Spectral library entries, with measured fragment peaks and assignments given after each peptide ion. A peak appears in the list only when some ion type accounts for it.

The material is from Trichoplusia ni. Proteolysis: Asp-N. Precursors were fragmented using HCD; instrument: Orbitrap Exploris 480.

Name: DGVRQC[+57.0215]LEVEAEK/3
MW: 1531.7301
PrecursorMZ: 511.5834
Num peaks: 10
129.103 890 y1-H2O
147.113 651 y1
276.156 411 y2
347.193 667 y3
476.238 593 y4
575.304 977 y5
631.315 999 y10++
704.348 876 y6
716.315 902 b6
829.404 396 b7
Probability: 99%

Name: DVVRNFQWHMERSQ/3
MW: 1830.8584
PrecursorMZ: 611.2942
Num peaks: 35
120.081 185 imm F
130.050 62 y1-NH3
159.092 647 imm W
187.108 432 a2
215.103 179 b2
269.107 44 int HM
324.145 56 int WH
385.666 41 y6-NH3++
390.176 41 int NFQ
390.209 82 y3
394.179 497 y6++
452.259 37 b4-H2O
470.273 55 b4
478.704 74 y7-NH3++
502.228 37 y4-NH3
519.251 289 y4
572.947 173 y13+++
584.314 108 b5
591.795 97 b9++
605.619 355 precursor-NH3+++
650.293 999 y5
703.388 99 a6
731.384 207 b6
751.341 64 y11-NH3++
770.328 61 y6-NH3
787.352 781 y6
791.375 55 b12-NH3++
800.877 86 y12-NH3++
809.389 176 y12++
831.450 183 a7
842.419 45 b7-NH3
859.442 769 b7
973.427 270 y7
1017.526 328 a8
1045.521 311 b8
Probability: 99%

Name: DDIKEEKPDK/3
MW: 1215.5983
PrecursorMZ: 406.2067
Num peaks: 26
129.102 999 y1-H2O
130.087 175 y1-NH3
147.113 168 y1
185.093 36 int PD-CO
203.067 114 a2
213.087 68 int PD
231.061 140 b2
244.149 44 y4++
262.140 79 y2
299.665 39 y5-H2O++
329.522 50 y8+++
341.181 47 y3-H2O
359.192 471 y3
364.186 42 y6-H2O++
367.866 71 y9+++
373.190 39 y6++
387.188 42 int KEE
437.237 211 y7++
484.774 47 y8-H2O++
493.780 147 y8++
515.286 123 int KEEK
551.295 58 y9++
616.328 48 y5
727.369 80 y6-H2O
745.376 166 y6
873.468 59 y7
Probability: 99%

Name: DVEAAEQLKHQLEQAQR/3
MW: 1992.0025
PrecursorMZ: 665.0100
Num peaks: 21
187.108 999 a2
215.103 181 b2
344.147 78 b3
415.186 50 b4
502.274 45 y4
505.260 71 y8++
550.631 41 y14+++
569.308 69 y9++
631.320 72 y5
744.404 119 y6
754.404 53 y12++
754.906 62 y12++ isotope
789.922 147 y13++
790.424 160 y13++ isotope
825.437 269 y14++
872.453 178 y7
880.958 76 y15-H2O++
881.455 93 y15-NH3++
889.963 211 y15++
1009.518 254 y8
1137.623 72 y9
Probability: 99%